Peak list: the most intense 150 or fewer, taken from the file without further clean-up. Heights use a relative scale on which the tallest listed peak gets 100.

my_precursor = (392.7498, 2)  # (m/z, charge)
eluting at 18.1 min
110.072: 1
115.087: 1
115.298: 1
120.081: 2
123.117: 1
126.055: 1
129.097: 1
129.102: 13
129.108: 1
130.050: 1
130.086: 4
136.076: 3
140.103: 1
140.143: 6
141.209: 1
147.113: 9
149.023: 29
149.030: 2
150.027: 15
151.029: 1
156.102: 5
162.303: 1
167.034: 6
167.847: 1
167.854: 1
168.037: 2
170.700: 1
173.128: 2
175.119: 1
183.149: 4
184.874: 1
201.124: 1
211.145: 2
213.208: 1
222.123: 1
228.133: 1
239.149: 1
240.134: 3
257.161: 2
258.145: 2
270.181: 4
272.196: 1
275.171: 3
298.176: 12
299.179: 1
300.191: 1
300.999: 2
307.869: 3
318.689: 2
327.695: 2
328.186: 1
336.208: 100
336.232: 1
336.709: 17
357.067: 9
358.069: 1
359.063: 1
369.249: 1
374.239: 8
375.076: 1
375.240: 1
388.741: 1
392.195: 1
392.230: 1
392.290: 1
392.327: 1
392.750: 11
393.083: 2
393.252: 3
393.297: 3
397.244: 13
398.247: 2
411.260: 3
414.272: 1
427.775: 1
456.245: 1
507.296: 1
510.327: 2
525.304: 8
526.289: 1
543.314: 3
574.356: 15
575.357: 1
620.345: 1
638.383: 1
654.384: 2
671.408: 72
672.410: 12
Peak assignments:
m/z 129.102: y1-H2O+
m/z 130.086: y1-NH3+
m/z 147.113: y1+
m/z 183.149: a2+
m/z 201.124: y2-NH3+
m/z 211.145: b2+
m/z 257.161: y3-H2O+
m/z 258.145: y3-NH3+
m/z 272.196: internal VK[+72.0211]-CO
m/z 275.171: y3+
m/z 300.191: internal VK[+72.0211]
m/z 327.695: y6-NH3++
m/z 336.208: y6++
m/z 336.709: y6++ iso1
m/z 392.750: prec++
m/z 393.252: prec++ iso1
m/z 397.244: internal PVK[+72.0211]
m/z 398.247: internal PVK[+72.0211] iso1
m/z 510.327: b4+
m/z 525.304: internal PVK[+72.0211]GA
m/z 574.356: y5+
m/z 575.357: y5+ iso1
m/z 638.383: b6+
m/z 654.384: y6-NH3+
m/z 671.408: y6+
m/z 672.410: y6+ iso1
Peptide: IPVK[+72.0211]GAK
How sure: leaning
Close rivals: IPK[+72.0211]VGAK (doubtful)
These differ by one swap of neighbours.
Measured neutral mass: 783.485 Da

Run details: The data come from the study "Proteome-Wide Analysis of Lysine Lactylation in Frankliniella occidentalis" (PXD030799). The sample material stems from Frankliniella sp. BIOUG14947-G11. The sample: material: whole insect; extract: anti-lactyllysine immunoaffinity enrichment. Digestion of the proteins employed trypsin. Measured on Q Exactive HF (HCD).